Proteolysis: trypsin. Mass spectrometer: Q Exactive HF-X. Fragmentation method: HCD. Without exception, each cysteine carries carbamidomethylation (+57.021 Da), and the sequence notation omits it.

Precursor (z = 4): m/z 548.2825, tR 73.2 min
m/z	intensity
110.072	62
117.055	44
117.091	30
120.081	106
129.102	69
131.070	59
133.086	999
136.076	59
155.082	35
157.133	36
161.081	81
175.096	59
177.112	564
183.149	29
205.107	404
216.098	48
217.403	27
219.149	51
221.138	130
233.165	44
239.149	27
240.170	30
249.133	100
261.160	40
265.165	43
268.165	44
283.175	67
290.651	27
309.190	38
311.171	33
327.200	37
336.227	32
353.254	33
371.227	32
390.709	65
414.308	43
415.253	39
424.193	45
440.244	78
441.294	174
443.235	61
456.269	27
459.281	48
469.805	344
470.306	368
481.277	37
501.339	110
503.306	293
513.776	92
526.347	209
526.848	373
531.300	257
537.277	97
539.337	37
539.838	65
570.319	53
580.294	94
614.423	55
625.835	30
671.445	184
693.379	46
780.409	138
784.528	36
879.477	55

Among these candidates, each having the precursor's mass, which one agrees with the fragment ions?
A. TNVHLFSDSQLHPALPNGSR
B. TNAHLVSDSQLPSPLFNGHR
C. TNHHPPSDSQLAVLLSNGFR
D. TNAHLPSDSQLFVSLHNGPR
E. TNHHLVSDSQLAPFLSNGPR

Which one? D, TNAHLPSDSQLFVSLHNGPR.

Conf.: high
Annotated peaks:
443.235	y4
580.294	y5
290.651	y5++
693.379	y6
780.409	y7
390.709	y7++
879.477	y8
440.244	y8++
513.776	y9++
570.319	y10++
216.098	b2
424.193	b4
537.277	b5
625.835	y11-NH3++
110.072	imm(H)
120.081	imm(F)